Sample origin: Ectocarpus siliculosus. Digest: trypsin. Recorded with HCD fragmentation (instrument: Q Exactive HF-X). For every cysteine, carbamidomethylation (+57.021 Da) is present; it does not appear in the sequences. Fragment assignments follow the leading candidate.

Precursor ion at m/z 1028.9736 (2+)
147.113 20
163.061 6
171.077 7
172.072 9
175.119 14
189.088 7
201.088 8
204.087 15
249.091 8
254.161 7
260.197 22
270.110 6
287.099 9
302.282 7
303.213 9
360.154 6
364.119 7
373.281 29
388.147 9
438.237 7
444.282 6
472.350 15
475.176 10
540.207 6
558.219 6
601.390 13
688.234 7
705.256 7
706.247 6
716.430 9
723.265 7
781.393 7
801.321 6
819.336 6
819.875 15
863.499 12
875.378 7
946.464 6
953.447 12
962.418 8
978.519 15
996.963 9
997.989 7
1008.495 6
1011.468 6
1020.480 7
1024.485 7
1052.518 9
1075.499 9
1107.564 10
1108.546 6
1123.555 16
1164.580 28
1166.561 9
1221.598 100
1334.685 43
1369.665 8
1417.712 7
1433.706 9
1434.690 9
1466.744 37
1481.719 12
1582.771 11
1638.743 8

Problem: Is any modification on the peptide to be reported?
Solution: Reportable modification: yes; oxidation on M7.

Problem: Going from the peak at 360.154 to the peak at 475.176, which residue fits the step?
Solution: The spacing comes out at 115.022. That corresponds to aspartate (D), residue mass 115.027.

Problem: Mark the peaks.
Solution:
147.113: y1
171.077: b2-18
172.072: int NG
189.088: b2
249.091: int TM(ox)
260.197: y2
287.099: int NGD
360.154: b4
364.119: int DTM(ox)
373.281: y3
388.147: int TNGD
472.350: y4
475.176: b5
558.219: b6-18
601.390: y5
705.256: b7-18
706.247: b7-17
716.430: y6
723.265: b7
863.499: y7
978.519: y8
1107.564: y9
1164.580: y10
1221.598: y11
1334.685: y12
1481.719: y13
1582.771: y14

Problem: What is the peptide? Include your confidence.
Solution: STNGDTM(ox)LGGEDFDEVLLK
How sure: 99%

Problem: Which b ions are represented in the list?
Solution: b2, b4, b5 and b7.